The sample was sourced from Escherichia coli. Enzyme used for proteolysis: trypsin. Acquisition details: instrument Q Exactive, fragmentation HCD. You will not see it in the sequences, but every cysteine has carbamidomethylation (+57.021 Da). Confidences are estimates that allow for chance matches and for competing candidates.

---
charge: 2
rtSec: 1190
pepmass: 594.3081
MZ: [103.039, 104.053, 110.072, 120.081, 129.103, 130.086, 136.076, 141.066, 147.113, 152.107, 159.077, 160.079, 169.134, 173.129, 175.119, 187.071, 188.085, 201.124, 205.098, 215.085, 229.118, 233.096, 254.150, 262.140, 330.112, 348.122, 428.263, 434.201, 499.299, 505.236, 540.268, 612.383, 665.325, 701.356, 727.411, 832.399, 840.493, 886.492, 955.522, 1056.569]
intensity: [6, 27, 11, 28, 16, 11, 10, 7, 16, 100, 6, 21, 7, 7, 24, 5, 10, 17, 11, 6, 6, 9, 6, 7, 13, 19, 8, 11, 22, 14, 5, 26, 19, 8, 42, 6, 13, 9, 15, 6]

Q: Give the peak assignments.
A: 175.12 is y1, 428.26 is y3, 499.30 is y4, 612.38 is y5, 727.41 is y6, 840.49 is y7, 955.52 is y8, 1056.57 is y9, 233.10 is b2, 348.12 is b3, 215.09 is b2-H2O, 330.11 is b3-H2O, 205.10 is a2, 104.05 is imm(M)

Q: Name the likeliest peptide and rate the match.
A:
* MTDLDLAGK[+68.0262]R (prob. 99%)

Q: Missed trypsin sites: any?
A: Zero missed sites.

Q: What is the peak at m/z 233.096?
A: mz=233.096; ion=b2; description=the first 2 residues (MT), charge 1+

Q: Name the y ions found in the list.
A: y1, y3, y4, y5, y6, y7, y8 and y9.